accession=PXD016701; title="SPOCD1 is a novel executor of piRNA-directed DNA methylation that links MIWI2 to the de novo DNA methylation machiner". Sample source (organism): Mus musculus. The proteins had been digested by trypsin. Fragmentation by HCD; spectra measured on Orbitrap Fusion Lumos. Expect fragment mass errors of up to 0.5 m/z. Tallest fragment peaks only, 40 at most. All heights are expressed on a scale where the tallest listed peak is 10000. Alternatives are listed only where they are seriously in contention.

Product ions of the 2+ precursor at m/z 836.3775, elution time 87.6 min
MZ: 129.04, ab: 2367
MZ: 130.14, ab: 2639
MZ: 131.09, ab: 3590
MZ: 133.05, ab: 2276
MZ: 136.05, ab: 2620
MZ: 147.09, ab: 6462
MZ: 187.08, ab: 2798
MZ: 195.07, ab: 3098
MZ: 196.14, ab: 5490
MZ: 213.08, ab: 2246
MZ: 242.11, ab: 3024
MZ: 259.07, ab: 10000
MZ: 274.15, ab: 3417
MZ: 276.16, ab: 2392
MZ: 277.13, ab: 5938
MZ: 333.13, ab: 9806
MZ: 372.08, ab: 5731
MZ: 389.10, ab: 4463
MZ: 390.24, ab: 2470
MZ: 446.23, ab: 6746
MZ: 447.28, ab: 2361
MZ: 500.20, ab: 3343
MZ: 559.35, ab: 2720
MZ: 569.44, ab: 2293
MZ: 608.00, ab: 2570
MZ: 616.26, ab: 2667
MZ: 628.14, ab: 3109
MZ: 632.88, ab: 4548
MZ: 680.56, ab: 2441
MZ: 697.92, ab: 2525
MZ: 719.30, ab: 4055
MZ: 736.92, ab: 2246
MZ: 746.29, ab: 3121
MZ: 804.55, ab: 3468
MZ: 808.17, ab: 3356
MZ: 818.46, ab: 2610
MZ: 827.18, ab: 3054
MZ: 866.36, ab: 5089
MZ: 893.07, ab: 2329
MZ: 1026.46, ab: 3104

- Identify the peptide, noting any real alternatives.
  EM[+15.9949]LQQC[+57.0215]FC[+57.0215]IIGEK
Probability: 99%

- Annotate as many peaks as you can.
  y1-18 at 129.04; y1-17 at 130.14; y1 at 147.09; b2-18 at 259.07; y2 at 276.16; b2 at 277.13; y3 at 333.13; b3-18 at 372.08; y4 at 446.23; y4 13C at 447.28; b4-18 at 500.20; y5 at 559.35; y6 at 719.30; precursor-18^2 at 827.18; y7 at 866.36; y8 at 1026.46

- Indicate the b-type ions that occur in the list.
  b2.

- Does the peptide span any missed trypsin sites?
  The peptide contains none.

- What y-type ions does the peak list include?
  y1, y2, y3, y4, y5, y6, y7 and y8.